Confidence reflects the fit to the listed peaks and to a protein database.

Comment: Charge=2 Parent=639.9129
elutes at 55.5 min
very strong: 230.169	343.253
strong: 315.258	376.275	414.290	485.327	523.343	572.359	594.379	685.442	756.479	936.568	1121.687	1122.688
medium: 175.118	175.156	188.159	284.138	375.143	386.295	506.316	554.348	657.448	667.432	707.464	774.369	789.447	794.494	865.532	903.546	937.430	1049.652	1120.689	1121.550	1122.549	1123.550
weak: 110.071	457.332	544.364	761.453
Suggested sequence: [+229.1629]-LAASIAFK[+229.1629], secure
Modifications: a TMT 6/10/11-plex tag on the N-terminus and a TMT 6/10/11-plex tag on K8
Monoisotopic mass: 1277.8113 Da
Cleavages seen: 7 of 7
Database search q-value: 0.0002
Order not fixed by the main ion series: none
Assignments:
m/z 230.169: cleaved tag
m/z 315.258: a1
m/z 343.253: b1
m/z 376.275: y1
m/z 386.295: a2
m/z 414.290: b2
m/z 457.332: a3
m/z 485.327: b3
m/z 506.316: y2-NH3
m/z 523.343: y2
m/z 544.364: a4
m/z 554.348: b4-H2O
m/z 572.359: b4
m/z 594.379: y3
m/z 657.448: a5
m/z 667.432: b5-H2O
m/z 685.442: b5
m/z 707.464: y4
m/z 756.479: b6
m/z 794.494: y5
m/z 865.532: y6
m/z 903.546: b7
m/z 936.568: y7

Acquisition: Proteins were digested with trypsin.